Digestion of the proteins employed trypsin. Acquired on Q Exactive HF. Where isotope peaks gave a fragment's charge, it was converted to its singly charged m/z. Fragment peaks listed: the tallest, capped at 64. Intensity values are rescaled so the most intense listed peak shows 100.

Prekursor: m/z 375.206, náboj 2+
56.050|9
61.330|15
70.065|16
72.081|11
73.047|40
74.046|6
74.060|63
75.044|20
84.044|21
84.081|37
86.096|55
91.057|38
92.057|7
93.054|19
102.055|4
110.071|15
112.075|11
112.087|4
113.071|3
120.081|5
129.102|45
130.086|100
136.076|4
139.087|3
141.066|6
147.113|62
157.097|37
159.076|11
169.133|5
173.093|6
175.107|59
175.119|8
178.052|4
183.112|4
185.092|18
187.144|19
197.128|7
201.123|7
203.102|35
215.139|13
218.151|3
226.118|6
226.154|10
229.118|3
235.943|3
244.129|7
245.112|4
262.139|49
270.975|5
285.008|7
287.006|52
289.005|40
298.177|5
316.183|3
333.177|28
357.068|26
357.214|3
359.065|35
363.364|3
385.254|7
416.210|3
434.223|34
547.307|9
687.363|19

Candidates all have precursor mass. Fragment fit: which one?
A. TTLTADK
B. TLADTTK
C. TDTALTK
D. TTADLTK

Result: A, TTLTADK. Matching the b and y ions to the spectrum gives 7 for A, 2 for B, 1 for C and 3 for D.

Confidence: 0.95
Fragment annotation:
* 147.113 = y1 +K
* 262.139 = y2 +D
* 333.177 = y3 +A
* 434.223 = y4 +T
* 547.307 = y5 +L
* 203.102 = b2 +TT
* 316.183 = b3 +L
* 129.102 = y1-H2O
* 130.086 = y1-NH3
* 244.129 = y2-H2O
* 245.112 = y2-NH3
* 416.210 = y4-H2O
* 185.092 = b2-H2O
* 298.177 = b3-H2O
* 74.060 = a1
* 175.107 = a2
* 173.093 = internal TA
* 187.144 = internal TL-CO
* 197.128 = internal TL-H2O
* 215.139 = internal TL
* 84.081 = imm(K-NH3)
* 86.096 = imm(L/I)